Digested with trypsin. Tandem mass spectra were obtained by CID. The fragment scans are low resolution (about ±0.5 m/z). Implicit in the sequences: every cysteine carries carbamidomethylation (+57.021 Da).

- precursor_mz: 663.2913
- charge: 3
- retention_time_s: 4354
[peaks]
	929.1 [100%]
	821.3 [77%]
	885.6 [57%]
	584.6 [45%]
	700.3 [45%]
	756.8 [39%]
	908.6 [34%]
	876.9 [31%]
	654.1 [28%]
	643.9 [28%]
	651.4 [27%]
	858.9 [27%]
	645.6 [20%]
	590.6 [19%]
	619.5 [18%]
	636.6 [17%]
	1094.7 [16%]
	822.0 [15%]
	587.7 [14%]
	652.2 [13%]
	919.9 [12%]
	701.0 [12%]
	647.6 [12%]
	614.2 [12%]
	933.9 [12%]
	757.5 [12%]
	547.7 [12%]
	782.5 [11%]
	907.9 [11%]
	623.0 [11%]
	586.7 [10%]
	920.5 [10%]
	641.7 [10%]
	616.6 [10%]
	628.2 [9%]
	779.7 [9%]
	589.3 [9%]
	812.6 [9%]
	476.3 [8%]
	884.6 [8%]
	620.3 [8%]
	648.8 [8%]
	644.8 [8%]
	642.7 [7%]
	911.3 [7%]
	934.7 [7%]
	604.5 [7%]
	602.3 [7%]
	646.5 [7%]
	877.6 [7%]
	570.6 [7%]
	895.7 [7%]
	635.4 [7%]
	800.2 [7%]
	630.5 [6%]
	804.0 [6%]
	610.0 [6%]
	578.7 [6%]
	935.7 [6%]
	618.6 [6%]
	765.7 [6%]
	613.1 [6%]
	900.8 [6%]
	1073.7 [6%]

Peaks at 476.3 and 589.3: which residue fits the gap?
The interval measures 113.0 and matches leucine or isoleucine (L/I), residue mass 113.1.

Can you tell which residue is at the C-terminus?
Lysine, written K.

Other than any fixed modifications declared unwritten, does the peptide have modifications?
Yes, a heavy SILAC label on K17.

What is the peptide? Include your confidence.
MSQEILNVEGMSCGHCK[Label:13C(6)15N(2)]
Confidence: confident, 99%

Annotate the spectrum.
476.3 b4; 586.7 y10²⁺; 589.3 b5; 643.9 y11²⁺; 651.4 b12-H2O²⁺ or y5-H2O; 700.3 y12²⁺; 756.8 y13²⁺; 821.3 y14²⁺; 885.6 y15²⁺; 908.6 b16-H2O²⁺; 929.1 y16²⁺

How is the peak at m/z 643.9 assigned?
The identity of the m/z 643.9 peak is y11²⁺: the last 11 residues (NVEGMSCGHCK), charge 2+.

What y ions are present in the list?
y10, y11, y12, y13, y14, y15 and y16.

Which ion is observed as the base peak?
You are looking at y16²⁺ at m/z 929.1, which corresponds to the last 16 residues (SQEILNVEGMSCGHCK), charge 2+.